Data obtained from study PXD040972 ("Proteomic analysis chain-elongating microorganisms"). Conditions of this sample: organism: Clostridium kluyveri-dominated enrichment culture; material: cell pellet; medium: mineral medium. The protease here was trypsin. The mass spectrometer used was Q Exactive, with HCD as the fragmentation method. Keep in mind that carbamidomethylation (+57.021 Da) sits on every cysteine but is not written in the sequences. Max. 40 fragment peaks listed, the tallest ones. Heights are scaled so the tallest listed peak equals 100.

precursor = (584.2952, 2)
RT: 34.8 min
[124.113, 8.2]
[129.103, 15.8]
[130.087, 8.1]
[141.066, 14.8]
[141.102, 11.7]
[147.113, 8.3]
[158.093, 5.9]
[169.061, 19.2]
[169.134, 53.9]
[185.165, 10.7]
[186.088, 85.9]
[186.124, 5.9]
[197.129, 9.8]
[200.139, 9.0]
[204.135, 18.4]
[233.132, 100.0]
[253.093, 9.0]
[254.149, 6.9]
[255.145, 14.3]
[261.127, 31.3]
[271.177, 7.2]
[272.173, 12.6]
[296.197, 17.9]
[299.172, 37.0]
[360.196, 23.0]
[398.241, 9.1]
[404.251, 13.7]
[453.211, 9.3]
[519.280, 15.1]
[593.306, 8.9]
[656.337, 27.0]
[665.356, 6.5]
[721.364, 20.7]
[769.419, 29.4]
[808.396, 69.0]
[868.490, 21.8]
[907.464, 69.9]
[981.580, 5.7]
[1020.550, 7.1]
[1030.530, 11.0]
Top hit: M(+15.99)IVSGASAYPR
Assignment confidence: almost certain
Other candidates: nothing close
Mods: oxidation on M1
Explained intensity: 45%
Assigned peaks:
| m/z | ion |
|---|---|
| 272.173 | y2 |
| 593.306 | y5 |
| 721.364 | y7 |
| 808.396 | y8 |
| 907.464 | y9 |
| 1020.550 | y10 |
| 261.127 | b2 |
| 360.196 | b3 |
| 158.093 | y1-NH3 |
| 255.145 | y2-NH3 |
| 197.129 | b2-CH4SO |
| 296.197 | b3-CH4SO |
| 233.132 | a2 |